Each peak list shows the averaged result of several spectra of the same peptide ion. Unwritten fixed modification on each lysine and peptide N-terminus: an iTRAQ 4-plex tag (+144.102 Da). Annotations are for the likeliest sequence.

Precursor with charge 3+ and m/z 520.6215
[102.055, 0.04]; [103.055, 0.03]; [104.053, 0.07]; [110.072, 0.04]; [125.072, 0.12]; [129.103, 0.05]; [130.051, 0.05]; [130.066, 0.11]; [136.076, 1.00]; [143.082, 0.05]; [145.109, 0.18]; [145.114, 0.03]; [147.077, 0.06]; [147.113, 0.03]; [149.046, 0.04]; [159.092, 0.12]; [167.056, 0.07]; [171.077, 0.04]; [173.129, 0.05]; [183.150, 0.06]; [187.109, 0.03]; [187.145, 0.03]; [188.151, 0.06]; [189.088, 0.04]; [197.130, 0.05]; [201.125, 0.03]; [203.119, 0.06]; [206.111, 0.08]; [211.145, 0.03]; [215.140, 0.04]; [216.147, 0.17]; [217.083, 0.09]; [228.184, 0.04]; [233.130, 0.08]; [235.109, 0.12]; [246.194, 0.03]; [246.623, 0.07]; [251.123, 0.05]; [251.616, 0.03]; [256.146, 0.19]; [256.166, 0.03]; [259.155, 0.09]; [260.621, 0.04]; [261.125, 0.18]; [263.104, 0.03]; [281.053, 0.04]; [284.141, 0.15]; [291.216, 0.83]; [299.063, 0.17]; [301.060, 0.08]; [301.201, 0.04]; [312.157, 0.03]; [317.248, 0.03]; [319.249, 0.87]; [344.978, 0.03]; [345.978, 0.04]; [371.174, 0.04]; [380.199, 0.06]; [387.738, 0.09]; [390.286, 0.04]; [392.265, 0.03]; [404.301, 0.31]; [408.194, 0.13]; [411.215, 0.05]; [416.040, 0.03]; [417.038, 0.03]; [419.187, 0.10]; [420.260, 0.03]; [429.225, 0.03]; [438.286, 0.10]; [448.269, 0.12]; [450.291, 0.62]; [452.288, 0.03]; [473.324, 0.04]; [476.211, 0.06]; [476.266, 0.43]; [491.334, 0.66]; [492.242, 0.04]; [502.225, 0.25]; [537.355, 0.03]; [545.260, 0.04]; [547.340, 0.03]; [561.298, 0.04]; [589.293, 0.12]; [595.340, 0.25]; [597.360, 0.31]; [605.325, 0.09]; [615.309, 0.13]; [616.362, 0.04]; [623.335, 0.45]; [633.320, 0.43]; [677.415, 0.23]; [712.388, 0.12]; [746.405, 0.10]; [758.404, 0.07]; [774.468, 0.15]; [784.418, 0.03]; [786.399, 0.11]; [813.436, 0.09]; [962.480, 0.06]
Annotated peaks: 136.08 -> immonium Y, 145.11 -> intact tag, 159.09 -> immonium W, 173.13 -> int. SL-CO, 188.15 -> a1, 201.13 -> int. SL, 216.15 -> b1, 233.13 -> int. PY-CO, 256.15 -> int. PW-CO, 261.13 -> int. PY, 284.14 -> int. PW, 291.22 -> y1, 371.17 -> int. PWS, 387.74 -> y5++, 404.30 -> y2, 408.19 -> int. PYF, 448.27 -> a3, 473.32 -> y3-H2O, 476.27 -> b3, 491.33 -> y3, 595.34 -> a4, 605.33 -> b4-H2O, 623.34 -> b4, 677.42 -> y4, 758.40 -> a5, 774.47 -> y5, 786.40 -> b5
Likeliest peptide: APYFYPWSLK (very high)
Modified residues: only the fixed ones
Molecular formula: C74[13C]6H110N14[15N]2O16
Intensity explained: 50%
Backbone bonds with an ion: 8 of 9
Residues whose order the peaks leave open: P2-Y3

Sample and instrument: The sample was obtained from Plasmodium falciparum. Peptides were fragmented with HCD.